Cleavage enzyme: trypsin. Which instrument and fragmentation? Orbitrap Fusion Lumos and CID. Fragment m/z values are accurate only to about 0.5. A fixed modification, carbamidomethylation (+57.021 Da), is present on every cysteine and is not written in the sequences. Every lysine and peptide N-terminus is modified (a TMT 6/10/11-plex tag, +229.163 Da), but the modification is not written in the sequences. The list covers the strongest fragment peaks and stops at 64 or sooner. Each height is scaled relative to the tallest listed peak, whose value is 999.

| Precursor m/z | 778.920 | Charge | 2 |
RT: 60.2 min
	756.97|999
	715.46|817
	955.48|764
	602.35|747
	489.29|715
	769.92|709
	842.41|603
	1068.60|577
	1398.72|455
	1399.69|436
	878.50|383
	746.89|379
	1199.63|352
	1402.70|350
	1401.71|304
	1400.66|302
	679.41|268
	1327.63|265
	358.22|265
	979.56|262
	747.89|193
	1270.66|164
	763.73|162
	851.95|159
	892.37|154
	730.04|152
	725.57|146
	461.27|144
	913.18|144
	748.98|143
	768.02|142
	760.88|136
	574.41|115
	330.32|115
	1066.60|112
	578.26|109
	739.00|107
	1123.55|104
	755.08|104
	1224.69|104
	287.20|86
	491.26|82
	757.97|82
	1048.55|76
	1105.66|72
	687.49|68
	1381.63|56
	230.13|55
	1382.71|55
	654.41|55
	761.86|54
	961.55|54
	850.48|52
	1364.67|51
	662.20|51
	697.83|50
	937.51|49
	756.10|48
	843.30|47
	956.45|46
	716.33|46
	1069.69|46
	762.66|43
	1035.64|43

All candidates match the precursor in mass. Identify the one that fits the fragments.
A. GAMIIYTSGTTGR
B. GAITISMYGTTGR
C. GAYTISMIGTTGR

Choose A, GAMIIYTSGTTGR.

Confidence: 99%
Peak identities: 287.20 (b1); 330.32 (a2); 358.22 (b2); 461.27 (a3); 489.29 (b3); 491.26 (y5); 574.41 (a4); 578.26 (y6); 602.35 (b4); 679.41 (y7); 687.49 (a5); 715.46 (b5); 716.33 (b5+i); 769.92 (p-H2O(2+)); 842.41 (y8); 843.30 (y8+i); 850.48 (a6); 878.50 (b6); 937.51 (y9-H2O); 955.48 (y9); 956.45 (y9+i); 961.55 (b7-H2O); 979.56 (b7); 1048.55 (b8-H2O); 1066.60 (b8); 1068.60 (y10); 1069.69 (y10+i); 1105.66 (b9-H2O); 1123.55 (b9); 1199.63 (y11); 1224.69 (b10); 1270.66 (y12); 1364.67 (b12-H2O); 1382.71 (b12)